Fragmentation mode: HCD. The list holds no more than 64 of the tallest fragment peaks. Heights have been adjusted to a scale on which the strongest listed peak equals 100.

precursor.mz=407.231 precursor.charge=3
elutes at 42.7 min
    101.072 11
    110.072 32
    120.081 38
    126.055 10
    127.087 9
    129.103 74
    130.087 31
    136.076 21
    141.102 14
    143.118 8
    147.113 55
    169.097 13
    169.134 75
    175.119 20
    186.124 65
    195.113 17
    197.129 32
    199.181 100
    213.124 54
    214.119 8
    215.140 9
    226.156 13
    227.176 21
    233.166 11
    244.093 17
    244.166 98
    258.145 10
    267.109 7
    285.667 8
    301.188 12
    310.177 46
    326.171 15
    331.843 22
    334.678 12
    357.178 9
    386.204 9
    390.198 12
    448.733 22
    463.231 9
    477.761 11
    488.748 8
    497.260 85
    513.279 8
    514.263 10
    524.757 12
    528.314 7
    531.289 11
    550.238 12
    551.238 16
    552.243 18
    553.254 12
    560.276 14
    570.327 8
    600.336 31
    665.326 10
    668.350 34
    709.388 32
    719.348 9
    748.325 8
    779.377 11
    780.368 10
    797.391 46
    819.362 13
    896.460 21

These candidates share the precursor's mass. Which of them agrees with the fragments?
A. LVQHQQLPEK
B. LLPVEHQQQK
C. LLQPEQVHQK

LLPVEHQQQK, candidate B. A count of matched b and y ions gives 1 for A, 9 for B and 4 for C.

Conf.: secure
Fragment assignments: 101.072 = imm Q | 110.072 = imm H | 129.103 = y(1)-H2O | 130.087 = y(1)-NH3 | 147.113 = y(1) | 199.181 = a(2) | 227.176 = b(2) | 258.145 = y(2)-NH3 | 326.171 = int(PVE) | 331.843 = y(8) 3+ | 334.678 = y(5) 2+ | 386.204 = y(3)-NH3 | 390.198 = y(6)-H2O 2+ | 448.733 = y(7) 2+ | 463.231 = int(PVEH) | 488.748 = y(8)-NH3 2+ | 497.260 = y(8) 2+ | 513.279 = y(4)-H2O | 514.263 = y(4)-NH3 | 531.289 = y(4) | 668.350 = y(5) | 719.348 = int(PVEHQQ) | 779.377 = y(6)-H2O | 780.368 = y(6)-NH3 | 797.391 = y(6) | 896.460 = y(7)